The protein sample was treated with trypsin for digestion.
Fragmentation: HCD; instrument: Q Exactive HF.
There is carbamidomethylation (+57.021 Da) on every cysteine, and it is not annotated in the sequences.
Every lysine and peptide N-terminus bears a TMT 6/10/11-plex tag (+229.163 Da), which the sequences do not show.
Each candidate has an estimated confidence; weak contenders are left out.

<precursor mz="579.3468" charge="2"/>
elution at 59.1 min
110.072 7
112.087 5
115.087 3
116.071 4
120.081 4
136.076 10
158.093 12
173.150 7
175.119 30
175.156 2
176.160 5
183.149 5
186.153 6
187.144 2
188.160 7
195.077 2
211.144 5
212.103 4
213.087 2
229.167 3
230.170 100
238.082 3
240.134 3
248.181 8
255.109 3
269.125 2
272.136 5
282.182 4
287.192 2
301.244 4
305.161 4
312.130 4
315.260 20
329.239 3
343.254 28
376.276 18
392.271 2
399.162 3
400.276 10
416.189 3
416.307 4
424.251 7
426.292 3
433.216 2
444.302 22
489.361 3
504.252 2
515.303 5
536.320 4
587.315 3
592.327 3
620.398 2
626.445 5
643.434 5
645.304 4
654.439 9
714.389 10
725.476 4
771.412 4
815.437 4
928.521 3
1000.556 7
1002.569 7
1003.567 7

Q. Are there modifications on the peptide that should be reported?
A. No modification to report.

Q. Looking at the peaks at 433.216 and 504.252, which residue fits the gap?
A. They sit 71.036 apart, and that matches alanine (A) (residue mass 71.037).

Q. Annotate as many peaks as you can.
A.
112.087,R-NH3 immonium
158.093,y1-NH3
175.119,y1
230.170,tag ion
272.136,y2-NH3
282.182,internal PLA
315.260,a1
343.254,b1
416.189,y4-NH3
416.307,a2
426.292,b2-H2O
433.216,y4
444.302,b2
504.252,y5
626.445,a4
654.439,b4
714.389,y7
725.476,b5
815.437,y8

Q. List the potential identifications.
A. LTPLASGNR [99%]

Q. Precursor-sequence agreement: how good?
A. Calculation gives m/z 579.3456, hence an error of +2.0 ppm.